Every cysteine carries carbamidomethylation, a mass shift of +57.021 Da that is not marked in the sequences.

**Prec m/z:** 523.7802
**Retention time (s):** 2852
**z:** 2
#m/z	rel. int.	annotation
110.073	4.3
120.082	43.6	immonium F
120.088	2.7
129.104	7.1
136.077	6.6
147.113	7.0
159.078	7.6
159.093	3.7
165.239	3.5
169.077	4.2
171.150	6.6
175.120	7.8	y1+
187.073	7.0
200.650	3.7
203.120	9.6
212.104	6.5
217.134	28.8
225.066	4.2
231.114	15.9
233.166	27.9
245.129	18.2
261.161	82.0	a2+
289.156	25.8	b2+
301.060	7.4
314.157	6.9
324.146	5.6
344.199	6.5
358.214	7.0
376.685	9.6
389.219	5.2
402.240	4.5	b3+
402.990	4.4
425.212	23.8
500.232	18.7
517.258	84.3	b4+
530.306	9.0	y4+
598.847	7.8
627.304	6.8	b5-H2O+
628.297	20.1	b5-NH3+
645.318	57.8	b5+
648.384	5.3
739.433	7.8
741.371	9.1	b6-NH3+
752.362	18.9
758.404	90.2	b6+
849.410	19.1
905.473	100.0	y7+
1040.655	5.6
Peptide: (+42.01)-VFIDQINR
Confidence: 0.90
Calculated mass: 1045.5556 Da; Precursor mass error: -9.4 ppm; Share of listed intensity explained: 62%; Source protein: Protein O-glucosyltransferase 1 (POGLUT1, Q8NBL1); Organism: Homo sapiens; Observed mass: 1045.546 Da; Order taken from the database: none

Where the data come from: The analysed material came from Homo sapiens. Proteins were proteolysed with trypsin. Fragmentation type: HCD.